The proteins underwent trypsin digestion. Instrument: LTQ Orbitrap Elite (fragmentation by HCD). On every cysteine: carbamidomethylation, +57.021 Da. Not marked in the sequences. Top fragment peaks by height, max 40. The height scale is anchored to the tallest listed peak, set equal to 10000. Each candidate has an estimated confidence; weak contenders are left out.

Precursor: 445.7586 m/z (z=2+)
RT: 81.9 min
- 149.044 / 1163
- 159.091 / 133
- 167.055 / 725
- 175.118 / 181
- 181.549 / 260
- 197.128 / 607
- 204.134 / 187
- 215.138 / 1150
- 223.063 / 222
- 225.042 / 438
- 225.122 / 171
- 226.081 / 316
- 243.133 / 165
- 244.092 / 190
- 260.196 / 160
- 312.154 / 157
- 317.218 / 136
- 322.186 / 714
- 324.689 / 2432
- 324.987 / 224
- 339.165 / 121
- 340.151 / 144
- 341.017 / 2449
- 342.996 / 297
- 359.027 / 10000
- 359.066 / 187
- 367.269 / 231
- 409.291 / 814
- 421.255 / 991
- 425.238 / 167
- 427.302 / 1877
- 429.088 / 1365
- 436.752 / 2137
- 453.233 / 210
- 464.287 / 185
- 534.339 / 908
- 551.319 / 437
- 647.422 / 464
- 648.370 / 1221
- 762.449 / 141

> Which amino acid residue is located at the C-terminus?
It is arginine (R).

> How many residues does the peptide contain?
It contains 7 residues.

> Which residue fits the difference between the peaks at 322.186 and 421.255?
gap=99.069; residue=valine (V); residue mass=99.068

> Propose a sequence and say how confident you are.
QDILVFR
Match confidence: firm
Next best: n/a

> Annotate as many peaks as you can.
175.118 y1 +R | 322.186 y2 +F | 421.255 y3 +V | 534.339 y4 +L | 647.422 y5 +I | 762.449 y6 +D | 244.092 b2 +QD | 226.081 b2-H2O | 339.165 b3-H2O | 340.151 b3-NH3 | 453.233 b4-NH3 | 551.319 b5-H2O | 436.752 precursor-H2O++

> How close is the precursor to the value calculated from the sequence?
Since the calculated m/z is 445.7584, the error works out to +0.6 ppm.